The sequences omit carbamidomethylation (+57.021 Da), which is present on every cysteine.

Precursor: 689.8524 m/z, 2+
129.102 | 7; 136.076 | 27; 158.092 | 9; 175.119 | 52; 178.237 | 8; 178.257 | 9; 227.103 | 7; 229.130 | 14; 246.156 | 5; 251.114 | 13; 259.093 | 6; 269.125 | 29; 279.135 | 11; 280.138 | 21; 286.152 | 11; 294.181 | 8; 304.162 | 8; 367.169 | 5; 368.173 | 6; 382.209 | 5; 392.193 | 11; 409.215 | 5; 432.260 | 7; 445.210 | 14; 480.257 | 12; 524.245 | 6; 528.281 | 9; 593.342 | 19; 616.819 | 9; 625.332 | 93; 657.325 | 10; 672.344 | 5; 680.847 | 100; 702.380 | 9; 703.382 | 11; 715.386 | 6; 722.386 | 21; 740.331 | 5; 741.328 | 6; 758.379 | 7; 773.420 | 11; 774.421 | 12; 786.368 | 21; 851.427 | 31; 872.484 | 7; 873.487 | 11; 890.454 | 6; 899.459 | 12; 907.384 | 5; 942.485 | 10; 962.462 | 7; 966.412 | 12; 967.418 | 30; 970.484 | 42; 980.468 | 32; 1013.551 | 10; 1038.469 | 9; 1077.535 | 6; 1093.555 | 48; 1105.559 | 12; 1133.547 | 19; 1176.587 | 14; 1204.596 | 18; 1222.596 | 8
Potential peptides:
* ERIEEELAYAR (confident, 99%)
Molecular formula: C59H95N17O21
Matched intensity: 70%
Bonds covered: 10 of 10
Residues the ladder does not order: none
Labelled peaks:
129.102 | 7 unassigned; 136.076 | 27 imm. Y; 158.092 | 9 y1-NH3; 175.119 | 52 y1; 178.237 | 8 unassigned; 178.257 | 9 unassigned; 227.103 | 7 unassigned; 229.130 | 14 y2-NH3; 246.156 | 5 y2; 251.114 | 13 unassigned; 259.093 | 6 EE internal; 269.125 | 29 b2-NH3; 279.135 | 11 unassigned; 280.138 | 21 unassigned; 286.152 | 11 b2; 294.181 | 8 unassigned; 304.162 | 8 unassigned; 367.169 | 5 unassigned; 368.173 | 6 unassigned; 382.209 | 5 b3-NH3; 392.193 | 11 y3-NH3; 409.215 | 5 y3; 432.260 | 7 unassigned; 445.210 | 14 unassigned; 480.257 | 12 y4; 524.245 | 6 unassigned; 528.281 | 9 b4; 593.342 | 19 y5; 616.819 | 9 y10-NH3^2; 625.332 | 93 y10^2; 657.325 | 10 b5; 672.344 | 5 unassigned; 680.847 | 100 parent-H2O^2; 702.380 | 9 unassigned; 703.382 | 11 unassigned; 715.386 | 6 unassigned; 722.386 | 21 y6; 740.331 | 5 unassigned; 741.328 | 6 unassigned; 758.379 | 7 unassigned; 773.420 | 11 unassigned; 774.421 | 12 unassigned; 786.368 | 21 b6; 851.427 | 31 y7; 872.484 | 7 unassigned; 873.487 | 11 unassigned; 890.454 | 6 unassigned; 899.459 | 12 b7; 907.384 | 5 unassigned; 942.485 | 10 a8; 962.462 | 7 y8-H2O; 966.412 | 12 unassigned; 967.418 | 30 unassigned; 970.484 | 42 b8; 980.468 | 32 y8; 1013.551 | 10 unassigned; 1038.469 | 9 unassigned; 1077.535 | 6 unassigned; 1093.555 | 48 y9; 1105.559 | 12 a9; 1133.547 | 19 b9; 1176.587 | 14 a10; 1204.596 | 18 b10; 1222.596 | 8 unassigned

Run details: Taxonomy: Moorella thermoacetica ATCC 39073. Sample details: strain: ATCC 39073. Peptides were produced with trypsin as the protease. These are HCD spectra acquired on Orbitrap Fusion Lumos.